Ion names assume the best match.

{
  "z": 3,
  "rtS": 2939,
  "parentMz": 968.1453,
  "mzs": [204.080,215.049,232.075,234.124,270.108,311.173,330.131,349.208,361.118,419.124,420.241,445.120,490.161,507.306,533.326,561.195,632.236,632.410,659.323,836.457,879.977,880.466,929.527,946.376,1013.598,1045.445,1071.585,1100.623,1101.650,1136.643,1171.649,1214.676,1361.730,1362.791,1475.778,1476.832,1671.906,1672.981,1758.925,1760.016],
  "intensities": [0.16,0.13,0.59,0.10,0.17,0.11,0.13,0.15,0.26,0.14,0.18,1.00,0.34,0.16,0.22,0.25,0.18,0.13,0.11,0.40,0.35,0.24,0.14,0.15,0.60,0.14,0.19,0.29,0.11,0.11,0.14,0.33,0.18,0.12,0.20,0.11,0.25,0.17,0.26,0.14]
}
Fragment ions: 204.08 a2; 232.08 b2; 311.17 internal PVN; 330.13 internal EEA; 349.21 y3; 361.12 b3; 419.12 internal C(+57.02)EE; 420.24 y4; 490.16 b4; 507.31 y10++; 533.33 y5; 561.20 b5; 632.24 b6; 836.46 y16++; 879.98 y17++; 1013.60 y10; 1045.45 b10; 1071.59 y21++; 1100.62 y11; 1214.68 y12; 1361.73 y13; 1475.78 y14; 1671.91 y16; 1758.93 y17
ID: AC(+57.02)EEAAEGQVVSPVNFNSPGQVVIAGHK(+8.01)
Est. probability: 99%
Mods: carbamidomethylation on C2 and a heavy SILAC label on K28 | Calculated mass: 2901.4171 Da | Explained intensity: 66% | Cleavages seen: 17 of 27 | From protein: Malonyl CoA-acyl carrier protein transacylase (fabD, Q8X8I7) | Position in protein: 146-173 | Taxon: Escherichia coli | Residues the ladder does not order: A1-C2, G8-V10, P13-V14, P19-V23, G26-K28

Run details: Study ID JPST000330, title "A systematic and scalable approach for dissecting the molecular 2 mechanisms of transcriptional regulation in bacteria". The sample analysed here came from Escherichia coli. Peptides were produced with trypsin as the protease. Instrument = LTQ Orbitrap Elite; fragmentation = HCD.